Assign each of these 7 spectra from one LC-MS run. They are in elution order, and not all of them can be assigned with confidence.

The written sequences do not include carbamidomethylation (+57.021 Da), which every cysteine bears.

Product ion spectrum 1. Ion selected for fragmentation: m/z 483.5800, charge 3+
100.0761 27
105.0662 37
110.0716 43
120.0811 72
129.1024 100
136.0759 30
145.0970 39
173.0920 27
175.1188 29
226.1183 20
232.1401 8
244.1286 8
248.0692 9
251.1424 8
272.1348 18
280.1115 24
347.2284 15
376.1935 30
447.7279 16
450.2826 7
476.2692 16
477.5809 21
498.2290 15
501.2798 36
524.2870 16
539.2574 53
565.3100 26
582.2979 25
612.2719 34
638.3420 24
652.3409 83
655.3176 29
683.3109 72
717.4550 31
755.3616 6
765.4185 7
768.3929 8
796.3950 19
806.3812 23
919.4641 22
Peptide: none found
Seems to contain ions of: RDPENAILYSNR [z=3] - y1 175.1188, b2 272.1348, y3 376.1935, b4 498.2290, y4 539.2574, b5 612.2719, y5 652.3409, b6 683.3109, b7 796.3950

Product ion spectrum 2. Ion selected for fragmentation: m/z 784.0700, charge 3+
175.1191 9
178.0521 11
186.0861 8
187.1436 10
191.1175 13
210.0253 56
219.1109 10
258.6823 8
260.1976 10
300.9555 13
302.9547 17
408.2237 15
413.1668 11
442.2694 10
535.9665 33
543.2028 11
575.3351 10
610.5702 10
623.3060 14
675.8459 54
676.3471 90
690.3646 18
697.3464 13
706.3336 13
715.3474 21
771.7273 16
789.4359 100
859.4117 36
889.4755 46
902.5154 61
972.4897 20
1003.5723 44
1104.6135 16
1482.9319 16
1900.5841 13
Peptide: unidentified
Seems to contain ions of: KIAEGSESGIGDTTTLVDESVIK [z=3] - y2 260.1976, b4 442.2694, y6 690.3646, y7 789.4359, b9 859.4117, y8 902.5154, y9 1003.5723, y10 1104.6135

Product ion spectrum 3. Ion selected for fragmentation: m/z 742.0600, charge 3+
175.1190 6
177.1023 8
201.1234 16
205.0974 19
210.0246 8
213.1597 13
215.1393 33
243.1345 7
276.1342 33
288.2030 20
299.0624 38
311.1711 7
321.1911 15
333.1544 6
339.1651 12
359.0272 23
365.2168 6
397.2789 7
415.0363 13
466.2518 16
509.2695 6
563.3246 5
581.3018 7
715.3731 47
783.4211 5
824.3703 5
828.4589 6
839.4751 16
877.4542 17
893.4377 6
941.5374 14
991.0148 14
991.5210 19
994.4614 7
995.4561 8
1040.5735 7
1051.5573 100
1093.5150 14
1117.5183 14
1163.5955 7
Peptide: no confident match

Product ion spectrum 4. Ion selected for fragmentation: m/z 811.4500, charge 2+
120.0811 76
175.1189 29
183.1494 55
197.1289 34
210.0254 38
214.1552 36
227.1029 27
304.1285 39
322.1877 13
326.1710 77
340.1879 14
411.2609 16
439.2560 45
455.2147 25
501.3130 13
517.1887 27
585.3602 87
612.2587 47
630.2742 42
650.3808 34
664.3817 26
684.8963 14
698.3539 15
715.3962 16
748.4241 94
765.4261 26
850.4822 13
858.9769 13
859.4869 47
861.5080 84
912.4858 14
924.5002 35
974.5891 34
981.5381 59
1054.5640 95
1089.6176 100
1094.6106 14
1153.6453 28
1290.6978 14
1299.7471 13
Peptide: no confident match

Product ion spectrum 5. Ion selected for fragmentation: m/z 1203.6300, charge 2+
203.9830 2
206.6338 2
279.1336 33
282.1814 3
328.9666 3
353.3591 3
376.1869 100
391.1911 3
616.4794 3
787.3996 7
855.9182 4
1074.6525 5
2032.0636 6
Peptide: VTVILNSLEQFKPEDFGLPPY
Probability correct: 0.60
Alternative assignments: none close
Marked peaks:
y2: 279.1336
b3-18: 282.1814
y3: 376.1869

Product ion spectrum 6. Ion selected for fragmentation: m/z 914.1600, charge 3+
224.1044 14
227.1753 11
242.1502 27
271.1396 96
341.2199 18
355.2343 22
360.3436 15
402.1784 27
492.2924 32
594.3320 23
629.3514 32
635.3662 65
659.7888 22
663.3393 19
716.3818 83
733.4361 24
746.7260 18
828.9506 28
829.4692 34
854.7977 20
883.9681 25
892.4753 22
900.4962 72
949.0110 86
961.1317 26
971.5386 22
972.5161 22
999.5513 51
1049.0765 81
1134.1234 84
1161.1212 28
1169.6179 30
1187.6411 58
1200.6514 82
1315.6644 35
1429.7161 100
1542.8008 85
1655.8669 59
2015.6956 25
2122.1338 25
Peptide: unknown

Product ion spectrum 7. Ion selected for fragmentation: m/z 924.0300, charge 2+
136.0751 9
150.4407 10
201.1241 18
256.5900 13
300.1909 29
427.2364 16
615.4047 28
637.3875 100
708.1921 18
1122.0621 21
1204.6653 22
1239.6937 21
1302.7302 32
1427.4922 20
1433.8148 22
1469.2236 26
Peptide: ISNVILFTTEDALIVAK
Probability correct: 0.55
Alternative assignments: SLVIMVCDLLSLTILR at M+1 [0.15]
Different peptides fit this precursor.
Marked peaks for the first candidate:
b2: 201.1241
y3-17: 300.1909
y12-18: 1302.7302
y13: 1433.8148

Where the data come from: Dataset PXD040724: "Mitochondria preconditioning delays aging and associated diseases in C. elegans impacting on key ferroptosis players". Sample: Caenorhabditis elegans. The study asks whether mild iron depletion, through frataxin silencing or the iron chelator bipyridine, protects C. elegans against hypoxia-, age- and proteotoxicity-induced neuromuscular decline, possibly by counteracting ferroptosis. Proteomics of worm lysates was used to examine the mechanism. Digestion protease: trypsin. MS/MS acquired on Q Exactive.